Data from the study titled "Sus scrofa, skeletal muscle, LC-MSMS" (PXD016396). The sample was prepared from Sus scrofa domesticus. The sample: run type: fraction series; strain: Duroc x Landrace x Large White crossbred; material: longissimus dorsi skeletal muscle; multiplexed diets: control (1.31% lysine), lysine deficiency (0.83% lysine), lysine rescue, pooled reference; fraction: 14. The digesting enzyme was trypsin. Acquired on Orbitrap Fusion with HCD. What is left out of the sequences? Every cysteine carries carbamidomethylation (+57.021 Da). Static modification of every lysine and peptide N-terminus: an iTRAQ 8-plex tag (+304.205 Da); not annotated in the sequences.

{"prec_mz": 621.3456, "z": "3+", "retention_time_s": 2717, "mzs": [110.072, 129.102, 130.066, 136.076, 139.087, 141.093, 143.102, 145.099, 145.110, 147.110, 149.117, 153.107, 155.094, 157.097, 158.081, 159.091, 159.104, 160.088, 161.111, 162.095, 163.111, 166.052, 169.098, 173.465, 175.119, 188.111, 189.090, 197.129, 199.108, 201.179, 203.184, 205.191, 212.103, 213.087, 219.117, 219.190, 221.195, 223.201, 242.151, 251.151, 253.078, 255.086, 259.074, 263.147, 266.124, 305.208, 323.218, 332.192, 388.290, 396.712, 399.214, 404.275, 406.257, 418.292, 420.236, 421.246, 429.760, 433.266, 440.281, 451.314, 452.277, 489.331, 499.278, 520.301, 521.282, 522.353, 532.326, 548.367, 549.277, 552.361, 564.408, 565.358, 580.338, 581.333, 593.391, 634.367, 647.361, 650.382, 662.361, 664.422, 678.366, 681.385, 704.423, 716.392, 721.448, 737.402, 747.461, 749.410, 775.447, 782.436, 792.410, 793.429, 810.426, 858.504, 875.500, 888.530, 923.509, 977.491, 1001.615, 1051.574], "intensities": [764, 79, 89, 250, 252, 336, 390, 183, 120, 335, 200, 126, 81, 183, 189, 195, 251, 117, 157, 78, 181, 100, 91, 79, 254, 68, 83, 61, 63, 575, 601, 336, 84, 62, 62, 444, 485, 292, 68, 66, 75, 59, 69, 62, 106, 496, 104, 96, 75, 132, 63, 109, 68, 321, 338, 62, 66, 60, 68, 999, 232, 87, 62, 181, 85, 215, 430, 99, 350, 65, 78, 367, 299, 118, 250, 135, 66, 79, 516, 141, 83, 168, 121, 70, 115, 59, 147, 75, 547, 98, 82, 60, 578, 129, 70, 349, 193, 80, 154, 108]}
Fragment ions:
451.314: y1
810.426: b4
565.358: y2
580.338: b2
452.277: b1
923.509: b5
681.385: b3
747.461: y4-CH4SO
664.422: y3
1051.574: b6
782.436: a4
792.410: b4-H2O
Leading candidate: FQTEIQM(ox)VNK
Estimated probability: 0.99
Other contenders: none close
Modified residues: oxidation on M7 | Explained intensity: 18% | Bonds covered: 9 of 9 | Neutral mass: 1861.015 Da | Residues whose order the peaks leave open: none
Likely co-fragmented peptide: DEILLLHQAAK (3+, m/z 620.38): y2 522.353, b2 549.277, y3 593.391, b3 662.361, y4 721.448, b4 775.447, y5 858.504, b5 888.530, b6 1001.615